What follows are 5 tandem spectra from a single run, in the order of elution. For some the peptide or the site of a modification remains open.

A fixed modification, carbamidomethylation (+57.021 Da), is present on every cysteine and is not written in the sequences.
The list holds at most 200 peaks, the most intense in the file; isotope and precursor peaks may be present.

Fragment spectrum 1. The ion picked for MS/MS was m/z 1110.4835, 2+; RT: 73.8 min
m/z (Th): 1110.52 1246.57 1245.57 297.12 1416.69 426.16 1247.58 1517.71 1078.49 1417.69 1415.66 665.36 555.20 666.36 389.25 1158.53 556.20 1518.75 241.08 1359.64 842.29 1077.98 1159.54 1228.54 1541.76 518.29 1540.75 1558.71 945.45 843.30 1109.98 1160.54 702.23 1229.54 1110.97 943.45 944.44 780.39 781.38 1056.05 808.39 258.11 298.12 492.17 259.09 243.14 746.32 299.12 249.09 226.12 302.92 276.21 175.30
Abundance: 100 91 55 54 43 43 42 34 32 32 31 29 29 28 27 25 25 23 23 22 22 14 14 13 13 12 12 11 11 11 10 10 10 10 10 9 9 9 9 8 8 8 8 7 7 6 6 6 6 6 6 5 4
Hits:
1. QGQEEMTGISSQ[+0.9840]YDFENKK (0.65)
2. Q[+0.9840]GQEEMTGISSQYDFENKK (0.10)
Ion assignments for the first candidate: y3 +NKK 389.25; y4 +E 518.29; y5 +F 665.36; y6 +D 780.39; y7 +Y 943.45; y10 +SSQ[+0.9840] 1246.57; y11 +I 1359.64; y12 +G 1416.69; y13 +T 1517.71; y10-H2O 1228.54; b3-NH3 297.12; b4-NH3 426.16; b5-NH3 555.20; internal-EE-H2O 241.08; internal-NK 243.14; internal-QE 258.11; internal-EE 259.09; b3-NH3 M+1 298.12; y10 M+1 1247.58; y12 M+1 1417.69

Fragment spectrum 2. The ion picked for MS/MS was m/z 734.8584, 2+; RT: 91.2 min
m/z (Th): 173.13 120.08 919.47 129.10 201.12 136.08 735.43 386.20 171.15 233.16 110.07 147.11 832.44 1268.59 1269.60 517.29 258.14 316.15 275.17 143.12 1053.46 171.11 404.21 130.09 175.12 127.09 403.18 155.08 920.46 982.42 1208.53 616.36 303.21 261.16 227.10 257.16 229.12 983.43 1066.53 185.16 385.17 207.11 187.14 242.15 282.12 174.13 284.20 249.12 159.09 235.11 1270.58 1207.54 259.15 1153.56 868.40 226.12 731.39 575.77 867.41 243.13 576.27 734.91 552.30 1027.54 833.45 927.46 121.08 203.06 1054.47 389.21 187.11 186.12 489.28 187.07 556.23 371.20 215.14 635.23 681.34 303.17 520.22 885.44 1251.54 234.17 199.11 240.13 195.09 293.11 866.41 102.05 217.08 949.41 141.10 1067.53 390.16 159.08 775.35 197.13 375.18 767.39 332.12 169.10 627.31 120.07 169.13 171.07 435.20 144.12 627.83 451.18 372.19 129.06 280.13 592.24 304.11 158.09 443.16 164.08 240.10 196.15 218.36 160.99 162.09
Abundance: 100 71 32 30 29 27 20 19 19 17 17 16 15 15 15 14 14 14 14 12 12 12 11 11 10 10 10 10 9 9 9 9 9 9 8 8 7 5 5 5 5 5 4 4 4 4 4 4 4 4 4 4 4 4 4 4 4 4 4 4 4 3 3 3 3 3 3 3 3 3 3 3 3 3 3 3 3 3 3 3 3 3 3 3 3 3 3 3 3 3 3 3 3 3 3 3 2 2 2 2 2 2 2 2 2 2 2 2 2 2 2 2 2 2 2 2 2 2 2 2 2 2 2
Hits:
1. FLGPADGEEYLEK as its M+1 isotope (0.95)
Ion assignments: y1 +K 147.11; y4 +YLE 552.30; y5 +E 681.34; y7 +GE 867.41; y8 +D 982.42; y9 +A 1053.46; y10(2+) +P 575.77; y11 +G 1207.54; b2 +FL 261.16; y1-H2O 129.10; y1-NH3 130.09; y2-H2O 258.14; a2 233.16; internal-GPA 226.12; E immonium 102.05; F immonium 120.08; Y immonium 136.08; F immonium M+1 121.08; a2 M+1 234.17; y2-H2O M+1 259.15; y10(2+) M+1 576.27; y8 M+1 983.43; y9 M+1 1054.47

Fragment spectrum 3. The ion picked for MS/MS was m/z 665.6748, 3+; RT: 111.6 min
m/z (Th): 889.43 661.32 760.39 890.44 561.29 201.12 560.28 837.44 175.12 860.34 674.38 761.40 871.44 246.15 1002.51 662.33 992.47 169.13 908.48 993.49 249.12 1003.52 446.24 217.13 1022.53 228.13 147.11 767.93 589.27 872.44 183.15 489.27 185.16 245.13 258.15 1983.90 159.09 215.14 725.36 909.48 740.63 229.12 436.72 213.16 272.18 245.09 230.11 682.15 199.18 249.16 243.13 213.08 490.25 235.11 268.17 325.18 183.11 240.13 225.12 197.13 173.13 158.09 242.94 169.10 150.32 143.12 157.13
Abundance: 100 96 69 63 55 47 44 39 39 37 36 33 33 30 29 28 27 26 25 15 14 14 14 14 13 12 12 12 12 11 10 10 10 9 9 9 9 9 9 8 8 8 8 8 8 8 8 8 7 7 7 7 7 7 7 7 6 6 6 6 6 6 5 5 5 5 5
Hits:
1. LMTQVFSNALEVTNAEAR as its M+1 isotope (0.99)
Ion assignments: y1 +R 175.12; y2 +A 246.15; y4 +AE 446.24; y5 +N 560.28; y6 +T 661.32; y7 +V 760.39; y8 +E 889.43; y9 +L 1002.51; b2 +LM 245.13; b9 992.47; y1-NH3 158.09; a2 217.13; internal-VT-CO 173.13; internal-VT-H2O 183.11; internal-VT 201.12; internal-LE-CO 215.14; internal-LE-H2O 225.12; internal-QV 228.13; internal-EV 229.12; internal-TQ 230.11; internal-FS 235.11; internal-LE 243.13; y6 M+1 662.33; y7 M+1 761.40; y8 M+1 890.44; y9 M+1 1003.52

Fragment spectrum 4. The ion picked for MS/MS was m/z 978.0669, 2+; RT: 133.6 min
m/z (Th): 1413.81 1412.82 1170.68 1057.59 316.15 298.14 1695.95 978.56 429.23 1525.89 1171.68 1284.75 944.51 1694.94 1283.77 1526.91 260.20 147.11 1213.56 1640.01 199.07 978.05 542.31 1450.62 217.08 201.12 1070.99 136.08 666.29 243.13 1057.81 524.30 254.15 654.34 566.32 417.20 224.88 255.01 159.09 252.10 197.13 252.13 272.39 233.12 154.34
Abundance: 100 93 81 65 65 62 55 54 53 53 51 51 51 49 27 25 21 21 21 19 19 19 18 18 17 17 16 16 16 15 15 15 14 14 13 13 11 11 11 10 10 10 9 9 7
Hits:
1. LDTVLERISNAGLKISPK as its M+1 isotope (0.30)
Ion assignments: y1 +K 147.11; y12 1283.77; y13 +E 1412.82; y14 +L 1525.89; b4 429.23; b5 +L 542.31; a2 201.12; internal-DTV-H2O 298.14; internal-DTV 316.15; y13 M+1 1413.81

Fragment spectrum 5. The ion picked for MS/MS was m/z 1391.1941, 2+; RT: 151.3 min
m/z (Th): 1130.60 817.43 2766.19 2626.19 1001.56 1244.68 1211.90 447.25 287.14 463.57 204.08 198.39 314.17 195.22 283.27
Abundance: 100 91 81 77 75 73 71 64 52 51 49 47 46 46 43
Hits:
1. VVDVSYGGENGFNQAIELAADALSNVK as its M+1 isotope (0.50)
2. VVDVSYGGEN[+0.9840]GFNQAIELAADALSNVK (0.05)
Ion assignments for the first candidate: y4 447.25; y8 817.43; y10 +LA 1001.56; y11 +E 1130.60; b3 +VVD 314.17

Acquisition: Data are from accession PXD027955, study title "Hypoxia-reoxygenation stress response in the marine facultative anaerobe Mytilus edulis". Sample origin: Mytilus edulis. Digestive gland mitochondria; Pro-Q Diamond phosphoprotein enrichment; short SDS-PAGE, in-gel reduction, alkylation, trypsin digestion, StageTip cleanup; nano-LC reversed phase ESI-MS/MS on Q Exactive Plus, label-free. Conditions of this sample: material: digestive gland mitochondria; extract: phosphoprotein enrichment; treatment: normoxic control. Proteins were cut into peptides with trypsin.